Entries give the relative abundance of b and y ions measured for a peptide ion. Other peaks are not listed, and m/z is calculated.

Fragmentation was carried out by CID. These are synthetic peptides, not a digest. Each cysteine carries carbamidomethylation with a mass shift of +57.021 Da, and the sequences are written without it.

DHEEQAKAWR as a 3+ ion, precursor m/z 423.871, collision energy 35
191.5715 1 b3++
256.0928 2 b4++
316.1874 4 y5++
320.1221 1 b5++
355.6407 1 b6++
361.1983 11 y2
432.2354 100 y3
455.2067 2 b8++
511.1783 12 b4
548.2463 4 b9++
560.3303 30 y4
577.7887 2 y9++
631.3674 14 y5
639.2369 11 b5
710.2740 14 b6
759.4260 2 y6
838.3690 1 b7
888.4686 1 y7
909.4061 1 b8
1017.5112 1 y8
1095.4854 1 b9

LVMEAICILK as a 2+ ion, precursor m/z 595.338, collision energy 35
213.1598 20 b2
260.1969 5 y2
344.2002 5 b3
359.2200 1 y6++
373.2809 4 y3
473.2428 9 b4
489.2616 71 y8++
533.3116 26 y4
538.7958 4 y9++
544.2800 15 b5
646.3956 21 y5
657.3640 17 b6
717.4327 25 y6
817.3947 4 b7
846.4753 28 y7
930.4787 9 b8
977.5158 100 y8
1043.5627 21 b9
1076.5842 2 y9

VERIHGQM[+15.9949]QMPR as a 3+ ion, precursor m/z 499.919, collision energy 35
175.1190 3 y1
193.1133 1 b3++
202.1097 1 y3++
229.1183 3 b2
266.1390 1 y4++
272.1717 25 y2
318.1848 31 b5++
339.6567 8 y5++
346.6956 11 b6++
385.2194 13 b3
403.2122 22 y3
410.7249 59 b7++
432.1967 19 y7++
484.2426 19 b8++
500.7262 1 y8++
531.2708 29 y4
548.2719 21 b9++
557.2682 8 y9++
635.3188 100 y10++
635.3624 100 b5
662.3185 2 b11++
678.3062 40 y5
692.3839 18 b6
699.8401 26 y11++
806.3647 4 y6
820.4424 6 b7
863.3862 19 y7
967.4778 1 b8
1000.4451 1 y8
1095.5364 1 b9

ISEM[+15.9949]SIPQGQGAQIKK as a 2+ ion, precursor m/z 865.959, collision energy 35
275.2078 1 y2
330.1660 1 b3
388.2918 1 y3
415.2481 1 y8++
477.2014 2 b4
479.2774 1 y9++
516.3504 1 y4
564.2334 3 b5
584.3458 1 y11++
587.3875 1 y5
627.8619 1 y12++
644.4090 3 y6
677.3174 4 b6
701.3796 3 y13++
765.9009 4 y14++
772.4676 1 y7
774.3702 1 b7
792.9061 1 b15++
809.4169 2 y15++
829.4890 6 y8
902.4288 1 b8
957.5476 1 y9
959.4503 1 b9
1054.6003 100 y10
1087.5088 1 b10
1144.5303 1 b11
1167.6844 4 y11
1215.5674 1 b12
1254.7164 3 y12
1343.6260 1 b13
1401.7518 1 y13
1456.7101 2 b14
1530.7944 1 y14
1584.8051 1 b15
1617.8265 1 y15

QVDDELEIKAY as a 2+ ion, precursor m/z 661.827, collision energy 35
228.1343 7 b2
253.1183 27 y2
312.1736 1 y5++
343.1612 3 b3
368.7156 4 y6++
381.2133 100 y3
433.2369 3 y7++
458.1881 7 b4
494.2973 56 y4
535.7719 7 b9++
548.2639 7 y9++
571.2904 46 b10++
587.2308 8 b5
623.3399 49 y5
700.3148 11 b6
736.4240 29 y6
829.3574 19 b7
865.4666 14 y7
942.4415 49 b8
980.4935 7 y8
1070.5364 15 b9
1095.5204 32 y9
1141.5735 11 b10
1194.5889 2 y10

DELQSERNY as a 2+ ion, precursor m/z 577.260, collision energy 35
182.0812 8 y1
245.0768 49 b2
296.1241 18 y2
358.1609 39 b3
398.6828 4 y6++
429.7012 3 b7++
452.2252 33 y3
455.2249 51 y7++
486.2195 65 b4
486.7227 65 b8++
519.7462 3 y8++
581.2678 1 y4
668.2998 100 y5
702.2941 11 b6
796.3584 54 y6
858.3952 38 b7
909.4424 28 y7
972.4381 23 b8

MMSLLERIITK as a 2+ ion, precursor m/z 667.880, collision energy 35
248.1605 25 y2
263.0883 11 b2
315.7185 1 y5++
350.1203 10 b3
361.2445 8 y3
380.2398 1 y6++
431.2197 6 b7++
463.2043 3 b4
474.3286 12 y4
487.7617 4 b8++
493.3239 8 y8++
536.8398 45 y9++
544.3038 2 b9++
576.2884 4 b5
594.8276 5 b10++
602.3601 20 y10++
630.4297 32 y5
705.3310 4 b6
759.4723 42 y6
861.4321 15 b7
872.5564 40 y7
974.5162 29 b8
985.6404 12 y8
1072.6725 44 y9
1087.6002 100 b9
1188.6479 36 b10
1203.7130 5 y10

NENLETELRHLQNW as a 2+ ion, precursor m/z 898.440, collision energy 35
319.1401 5 y2
358.1357 8 b3
447.1987 6 y3
471.2198 8 b4
548.2883 1 y8++
550.2725 1 b9++
560.2827 5 y4
600.2624 7 b5
618.8020 11 b10++
663.3335 2 y10++
675.3441 15 b11++
697.3416 25 y5
701.3101 3 b6
719.8755 6 y11++
739.3734 100 b12++
776.8970 34 y12++
830.3527 9 b7
841.4183 8 y13++
853.4427 33 y6
943.4367 3 b8
966.5268 24 y7
1095.5695 14 y8
1099.5378 34 b9
1196.6171 34 y9
1236.5967 23 b10
1325.6597 19 y10
1349.6808 43 b11
1438.7438 6 y11
1477.7394 6 b12
1552.7866 2 y12
1591.7823 1 b13

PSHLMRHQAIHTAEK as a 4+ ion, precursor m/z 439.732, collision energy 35
147.1128 6 y1
174.0999 1 y3++
185.0921 10 b2
218.1212 1 b4++
224.6237 6 y4++
233.4659 1 y6+++
241.4637 1 b6+++
257.1450 1 y7+++
276.1554 3 y2
287.1500 1 b7+++
293.1532 9 y5++
299.8311 1 y8+++
322.1510 3 b3
329.8362 3 b8+++
345.5174 1 y9+++
347.1925 6 y3
349.6952 3 y6++
353.5153 14 b9+++
361.6920 8 b6++
385.2138 4 y7++
391.2100 7 b10+++
397.5511 3 y10+++
435.2350 1 b4
441.2313 1 y11+++
448.2402 15 y4
449.2431 6 y8++
470.5788 12 b12+++
478.9260 33 y12+++
494.2507 9 b8++
494.2578 9 b13+++
517.7725 3 y9++
524.6123 40 y13+++
529.7693 21 b9++
537.2720 88 b14+++
553.6230 100 y14+++
566.2755 3 b5
585.2991 14 y5
586.3113 35 b10++
595.8231 16 y10++
654.8408 9 b11++
661.3433 11 y11++
698.3832 3 y6
705.3646 2 b12++
717.8854 14 y12++
722.3766 3 b6
740.8831 1 b13++
769.4203 2 y7
786.4148 1 y13++
805.4044 1 b14++
859.4355 1 b7
897.4789 1 y8
987.4941 1 b8
1034.5377 1 y9
1058.5312 1 b9
1171.6154 1 b10

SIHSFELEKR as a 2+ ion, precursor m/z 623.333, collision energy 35
175.1190 1 y1
201.1234 1 b2
303.2139 20 y2
338.1823 10 b3
351.1663 1 b6++
407.7083 2 b7++
411.2294 1 y6++
425.2143 4 b4
432.2565 3 y3
472.2296 1 b8++
523.2749 100 y8++
536.2771 1 b9++
545.3406 10 y4
572.2827 2 b5
579.8170 4 y9++
674.3832 9 y5
701.3253 4 b6
814.4094 3 b7
821.4516 18 y6
908.4836 40 y7
943.4520 17 b8
1045.5425 7 y8
1071.5470 4 b9

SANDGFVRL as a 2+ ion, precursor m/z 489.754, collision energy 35
159.0764 13 b2
267.6736 1 y4++
273.1194 5 b3
288.2030 73 y2
387.2714 63 y3
388.1463 52 b4
410.7192 100 y7++
424.2065 60 b8++
445.1678 7 b5
446.2378 8 y8++
534.3398 26 y4
591.3613 78 y5
592.2361 34 b6
691.3046 20 b7
706.3882 41 y6
820.4312 72 y7
847.4057 15 b8
891.4683 1 y8

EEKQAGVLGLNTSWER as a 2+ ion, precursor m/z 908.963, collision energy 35
304.1616 1 y2
387.1874 3 b3
428.2322 1 b8++
490.2408 6 y3
513.2849 2 b10++
515.2460 7 b4
538.2802 1 y9++
577.2729 8 y4
586.2831 5 b5
616.3251 2 y11++
643.3046 2 b6
664.3463 2 b13++
678.3206 13 y5
715.8730 3 y13++
742.3730 6 b7
757.3859 3 b14++
779.9205 43 y14++
792.3635 36 y6
821.9072 4 b15++
844.4418 38 y15++
855.4570 51 b8
905.4476 1 y7
912.4785 1 b9
962.4690 100 y8
1025.5626 9 b10
1075.5531 92 y9
1139.6055 5 b11
1174.6215 18 y10
1231.6429 68 y11
1240.6532 5 b12
1302.6801 47 y12
1327.6852 2 b13
1430.7386 29 y13
1513.7645 2 b14
1558.8336 2 y14
1642.8071 6 b15
1687.8762 1 y15

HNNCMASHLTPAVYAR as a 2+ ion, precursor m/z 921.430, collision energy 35
366.1520 1 b3
409.2194 10 y3
476.6793 3 b8++
508.2878 4 y4
514.2878 1 y9++
526.1827 5 b4
533.2213 1 b9++
557.8038 1 y10++
579.3250 2 y5
593.3224 1 y11++
657.2232 7 b5
658.8427 3 y12++
667.7900 3 b12++
676.3777 100 y6
717.3243 3 b13++
728.2603 15 b6
738.8580 5 y13++
777.4254 61 y7
815.2923 14 b7
834.3745 3 b15++
852.9009 65 y15++
890.5094 38 y8
952.3513 16 b8
1027.5684 41 y9
1065.4353 34 b9
1114.6003 33 y10
1166.4830 40 b10
1185.6375 27 y11
1263.5358 1 b11
1316.6780 13 y12
1334.5729 3 b12
1433.6412 9 b13
1476.7086 13 y13
1590.7516 16 y14
1596.7046 3 b14
1667.7417 6 b15
1704.7944 3 y15

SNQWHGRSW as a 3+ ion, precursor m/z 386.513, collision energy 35
202.0822 27 b2
205.0972 10 y1
253.1295 1 y4++
292.1292 2 y2
321.6590 27 y5++
327.1432 11 b5++
330.1408 9 b3
414.6986 96 y6++
477.2205 21 b8++
478.7279 100 y7++
505.2518 20 y4
516.2201 23 b4
535.7494 63 y8++
642.3107 3 y5
653.2791 1 b5
828.3900 1 y6
953.4337 1 b8